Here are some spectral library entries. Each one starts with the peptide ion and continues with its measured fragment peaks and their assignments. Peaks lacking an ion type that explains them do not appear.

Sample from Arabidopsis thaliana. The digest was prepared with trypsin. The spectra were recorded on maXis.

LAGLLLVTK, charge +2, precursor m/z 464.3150
• 230.15 (16) "y2-H2O"
• 242.15 (24) "b3"
• 248.16 (65) "y2"
• 284.20 (100) "internal-GLL"
• 327.24 (58) "a4"
• 329.22 (11) "y3-H2O"
• 340.26 (23) "internal-LLL"
• 347.23 (47) "y3"
• 355.23 (54) "b4"
• 397.28 (26) "internal-GLLL"
• 440.33 (31) "a5"
• 460.31 (33) "y4"
• 468.32 (47) "b5"
• 555.39 (11) "y5-H2O"
• 573.40 (41) "y5"
• 686.48 (13) "y6"
• 814.54 (17) "y8"
Chance of being right: 0.99

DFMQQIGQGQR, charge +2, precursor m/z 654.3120
• 235.11 (29) "a2"
• 257.12 (4) "internal-QQ"
• 260.11 (11) "internal-MQ"
• 263.10 (22) "b2"
• 286.15 (2) "y2-NH3"
• 303.18 (3) "y2"
• 343.17 (4) "y3-NH3"
• 360.20 (19) "y3"
• 370.21 (3) "internal-QQI"
• 376.13 (3) "b3-H2O"
• 388.16 (8) "internal-MQQ"
• 394.14 (10) "b3"
• 449.23 (4) "y8-NH3^2"
• 471.23 (4) "y4-NH3"
• 488.26 (10) "y4"
• 501.25 (2) "internal-MQQI"
• 514.75 (2) "y9-NH3^2"
• 522.20 (8) "b4"
• 528.25 (10) "y5-NH3"
• 545.28 (100) "y5"
• 633.23 (2) "b5-NH3"
• 641.34 (5) "y6-NH3"
• 650.26 (9) "b5"
• 658.36 (68) "y6"
• 769.40 (17) "y7-NH3"
• 786.42 (75) "y7"
• 897.46 (27) "y8-NH3"
• 914.48 (47) "y8"
• 1028.49 (3) "y9-NH3"
• 1045.52 (21) "y9"
Chance of being right: 0.99